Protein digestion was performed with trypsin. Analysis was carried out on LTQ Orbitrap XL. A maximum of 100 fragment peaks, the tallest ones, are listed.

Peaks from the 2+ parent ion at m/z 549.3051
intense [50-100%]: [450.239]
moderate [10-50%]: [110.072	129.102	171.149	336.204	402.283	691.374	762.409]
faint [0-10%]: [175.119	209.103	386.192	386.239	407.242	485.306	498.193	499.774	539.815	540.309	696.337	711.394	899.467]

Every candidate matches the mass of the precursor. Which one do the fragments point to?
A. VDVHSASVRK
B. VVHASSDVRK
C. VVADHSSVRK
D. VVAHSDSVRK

VVHASSDVRK, listed as B.

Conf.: 0.99
What each peak is: y3 at 402.283 | y6 at 691.374 | y7 at 762.409 | y8 at 899.467 | y8(2+) at 450.239 | y9(2+) at 499.774 | b3 at 336.204 | b4 at 407.242 | b7 at 696.337 | y1-H2O at 129.102 | a2 at 171.149 | internal-HA at 209.103 | immonium H at 110.072